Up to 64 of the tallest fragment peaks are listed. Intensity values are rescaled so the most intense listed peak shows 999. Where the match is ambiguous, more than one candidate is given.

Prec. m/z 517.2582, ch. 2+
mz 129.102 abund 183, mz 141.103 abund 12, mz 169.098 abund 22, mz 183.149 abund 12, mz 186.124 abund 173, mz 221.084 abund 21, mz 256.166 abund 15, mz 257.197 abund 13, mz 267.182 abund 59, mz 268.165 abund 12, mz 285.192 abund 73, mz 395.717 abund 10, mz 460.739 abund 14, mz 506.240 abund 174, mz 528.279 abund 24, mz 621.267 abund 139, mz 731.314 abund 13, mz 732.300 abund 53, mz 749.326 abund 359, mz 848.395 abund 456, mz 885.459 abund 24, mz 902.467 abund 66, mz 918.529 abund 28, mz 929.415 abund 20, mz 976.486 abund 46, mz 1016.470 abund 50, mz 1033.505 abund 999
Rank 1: GKVQDAREM
Chance of being right: 99%
PTMs: none
Explained intensity: 85%
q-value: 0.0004
Protein match: Polymerase delta-interacting protein 3 (POLDIP3, Q9BY77)
Species: Homo sapiens
Measured neutral mass: 1032.502 Da
Stretches of unproven order: A6-M9
Fragment matches:
- b2-17, 169.10
- b2, 186.12
- a3, 257.20
- b3-18, 267.18
- b3-17, 268.17
- b3, 285.19
- y4, 506.24
- b5, 528.28
- y5, 621.27
- y6-18, 731.31
- y6-17, 732.30
- y6, 749.33
- y7, 848.40
- y8, 976.49
- parent, 1033.51

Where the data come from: Sample origin: Homo sapiens. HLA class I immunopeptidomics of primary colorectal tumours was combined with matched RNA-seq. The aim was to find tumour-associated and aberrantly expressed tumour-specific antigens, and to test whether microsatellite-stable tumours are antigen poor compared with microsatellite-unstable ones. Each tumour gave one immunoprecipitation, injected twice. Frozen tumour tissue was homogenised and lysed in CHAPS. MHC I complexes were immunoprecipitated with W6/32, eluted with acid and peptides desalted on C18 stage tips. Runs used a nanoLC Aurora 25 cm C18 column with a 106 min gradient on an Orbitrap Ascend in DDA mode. Sample details: material: primary tumor tissue (colon); clinical group: colorectal adenocarcinoma; extract: HLA class I peptides (W6/32 immunoprecipitation). A protease was not used on the sample before the peptides were measured. Source instrument: Orbitrap Ascend.